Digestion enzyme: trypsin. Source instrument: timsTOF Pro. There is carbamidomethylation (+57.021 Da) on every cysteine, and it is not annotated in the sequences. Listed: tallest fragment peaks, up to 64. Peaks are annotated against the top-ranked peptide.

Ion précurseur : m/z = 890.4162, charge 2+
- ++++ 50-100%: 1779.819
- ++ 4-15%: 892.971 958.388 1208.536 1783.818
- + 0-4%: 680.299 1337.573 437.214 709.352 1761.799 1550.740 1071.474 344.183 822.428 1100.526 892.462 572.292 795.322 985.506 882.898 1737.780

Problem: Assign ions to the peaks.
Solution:
| m/z | ion |
|---|---|
| 437.214 | y3 |
| 680.299 | y5 |
| 795.322 | y6 |
| 958.388 | y7 |
| 1071.474 | y8 |
| 1208.536 | y9 |
| 1337.573 | y10 |
| 344.183 | b3 |
| 572.292 | b5 |
| 709.352 | b6 |
| 822.428 | b7 |
| 985.506 | b8 |
| 1100.526 | b9 |
| 1779.819 | precursor |

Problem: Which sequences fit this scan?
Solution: TELVEHLYDQDFDR 99%